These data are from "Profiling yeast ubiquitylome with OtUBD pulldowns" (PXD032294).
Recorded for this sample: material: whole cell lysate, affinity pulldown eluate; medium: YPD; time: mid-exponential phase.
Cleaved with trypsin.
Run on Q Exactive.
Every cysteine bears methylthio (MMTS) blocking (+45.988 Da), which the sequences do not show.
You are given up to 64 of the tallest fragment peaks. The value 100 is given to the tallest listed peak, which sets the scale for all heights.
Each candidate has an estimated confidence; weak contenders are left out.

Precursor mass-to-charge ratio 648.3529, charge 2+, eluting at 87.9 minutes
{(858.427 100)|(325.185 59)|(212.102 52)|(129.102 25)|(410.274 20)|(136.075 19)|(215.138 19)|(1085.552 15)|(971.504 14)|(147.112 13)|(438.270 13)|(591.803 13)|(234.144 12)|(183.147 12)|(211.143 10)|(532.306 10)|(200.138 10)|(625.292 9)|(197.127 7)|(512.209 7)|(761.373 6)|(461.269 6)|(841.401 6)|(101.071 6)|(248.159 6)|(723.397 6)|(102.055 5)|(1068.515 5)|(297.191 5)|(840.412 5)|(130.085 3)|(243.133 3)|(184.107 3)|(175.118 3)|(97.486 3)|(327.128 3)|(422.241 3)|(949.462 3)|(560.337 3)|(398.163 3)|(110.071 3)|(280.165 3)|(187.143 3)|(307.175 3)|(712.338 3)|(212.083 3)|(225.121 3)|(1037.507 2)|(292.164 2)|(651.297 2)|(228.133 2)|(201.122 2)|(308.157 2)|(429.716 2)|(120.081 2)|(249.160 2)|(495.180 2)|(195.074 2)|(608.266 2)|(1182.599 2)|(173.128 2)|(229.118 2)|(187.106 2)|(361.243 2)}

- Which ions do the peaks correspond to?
  129.10: y1-H2O; 130.09: y1-NH3; 147.11: y1; 173.13: int. LS-CO; 183.15: a2; 184.11: int. PN-CO; 200.14: int. NL-CO; 201.12: int. LS; 211.14: b2; 212.10: int. PN; 228.13: int. NL; 234.14: y2; 297.19: a3; 307.18: b3-H2O; 308.16: b3-NH3; 325.19: b3; 327.13: int. PND; 398.16: int. PNDA; 410.27: a4; 429.72: y8 2+; 438.27: b4; 461.27: y4; 512.21: int. PNDAN; 532.31: y5; 591.80: y11 2+; 625.29: int. PNDANL; 761.37: y7; 840.41: y8-H2O; 841.40: y8-NH3; 858.43: y8; 949.46: b9; 971.50: y9; 1068.52: y10-NH3; 1085.55: y10; 1182.60: y11

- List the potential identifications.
  LPNLPNDANLSK (prob. 99%)

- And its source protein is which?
  Arrestin-related trafficking adapter 3 (ALY2, P47029), residues 434 to 445.

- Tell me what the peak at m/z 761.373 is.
  Peak at m/z 761.373, assigned y7: the last 7 residues (NDANLSK), charge 1+.